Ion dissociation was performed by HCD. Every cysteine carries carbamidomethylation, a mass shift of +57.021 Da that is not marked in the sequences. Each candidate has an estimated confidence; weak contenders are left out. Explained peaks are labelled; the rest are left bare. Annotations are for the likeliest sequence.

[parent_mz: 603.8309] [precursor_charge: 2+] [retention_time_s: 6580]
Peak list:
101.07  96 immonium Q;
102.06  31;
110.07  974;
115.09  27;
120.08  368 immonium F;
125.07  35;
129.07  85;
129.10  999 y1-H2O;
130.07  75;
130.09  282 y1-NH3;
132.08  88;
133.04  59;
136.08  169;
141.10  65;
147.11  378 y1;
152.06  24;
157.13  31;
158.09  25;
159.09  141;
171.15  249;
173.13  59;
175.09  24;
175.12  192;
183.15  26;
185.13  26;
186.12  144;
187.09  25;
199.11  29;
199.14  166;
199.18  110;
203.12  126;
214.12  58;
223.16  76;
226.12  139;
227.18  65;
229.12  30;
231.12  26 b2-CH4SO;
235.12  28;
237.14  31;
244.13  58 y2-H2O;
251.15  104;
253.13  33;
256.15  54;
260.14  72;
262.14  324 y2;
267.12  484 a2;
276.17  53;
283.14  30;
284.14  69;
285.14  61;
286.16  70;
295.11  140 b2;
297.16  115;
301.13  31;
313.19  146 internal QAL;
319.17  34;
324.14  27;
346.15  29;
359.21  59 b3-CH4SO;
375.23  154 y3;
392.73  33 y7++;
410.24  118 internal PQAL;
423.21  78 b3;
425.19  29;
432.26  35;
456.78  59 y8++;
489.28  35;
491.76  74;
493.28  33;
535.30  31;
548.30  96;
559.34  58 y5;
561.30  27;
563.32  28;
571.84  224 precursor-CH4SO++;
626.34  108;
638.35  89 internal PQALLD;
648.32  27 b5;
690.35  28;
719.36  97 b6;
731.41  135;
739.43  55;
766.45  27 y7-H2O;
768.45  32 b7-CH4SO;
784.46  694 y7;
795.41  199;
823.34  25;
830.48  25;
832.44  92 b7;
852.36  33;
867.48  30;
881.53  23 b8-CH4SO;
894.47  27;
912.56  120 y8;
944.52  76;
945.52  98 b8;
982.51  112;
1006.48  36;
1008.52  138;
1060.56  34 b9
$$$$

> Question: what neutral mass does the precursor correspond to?
1205.647 Da, the result of (m/z minus 1.00728) times 2.

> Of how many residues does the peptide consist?
10 residues.

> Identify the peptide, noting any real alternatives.
- M[Oxidation]FKPQALLDK [99%]